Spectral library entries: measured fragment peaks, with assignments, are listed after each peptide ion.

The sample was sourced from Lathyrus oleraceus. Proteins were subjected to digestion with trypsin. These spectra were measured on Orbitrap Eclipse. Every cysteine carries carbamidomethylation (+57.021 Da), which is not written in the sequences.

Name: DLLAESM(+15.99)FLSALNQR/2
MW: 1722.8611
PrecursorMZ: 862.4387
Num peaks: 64
120.081 13 immonium F
129.102 7
136.075 9
157.133 8 internal-LA-CO
175.119 16 y1
185.128 9 internal-LA
201.088 7 internal-AE
201.123 85 a2
229.118 66 b2
297.184 7
303.178 13 y2
327.211 6
342.203 63 b3
346.106 7 internal-ESM(+15.99)-H2O
364.118 6 internal-ESM(+15.99)
382.141 7 internal-SM(+15.99)F
401.198 8
413.240 21 b4
417.159 6
417.221 36 y3
429.199 7
514.285 8 a5
530.306 27 y4
542.279 11 b5
558.259 6
601.343 38 y5
612.311 6
629.328 11
630.313 6
671.353 6 y6-NH3
688.376 100 y6
716.892 7
744.389 20
776.340 11
777.403 6
782.105 20
801.460 52 y7
803.453 7
830.946 10
948.527 50 y8
949.531 70
968.535 17
969.052 7
1019.062 6
1031.567 16 y9-CH4SO
1032.564 20 y9-CH4SO 13C
1095.558 15 y9
1096.561 19 y9 13C
1101.585 7
1118.598 32 y10-CH4SO
1119.599 60
1182.596 36 y10
1183.600 63
1230.635 10
1246.680 11
1247.636 16 y11-CH4SO
1248.643 50
1294.641 8
1311.633 18 y11
1312.641 50
1318.672 13 y12-CH4SO
1319.680 40
1382.678 10 y12
1383.683 31
ID confidence: very strong

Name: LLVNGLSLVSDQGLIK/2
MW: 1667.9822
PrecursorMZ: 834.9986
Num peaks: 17
106.429 11
108.111 11
120.081 20
136.076 15
147.113 25 y1
181.522 64
197.471 16
199.180 56 a2
227.175 22 b2
745.379 22
760.419 51 y7
770.812 30
859.491 53 y8
972.574 46 y9
1059.605 100 y10
1229.702 32 y12
1343.741 33 y13
ID confidence: very strong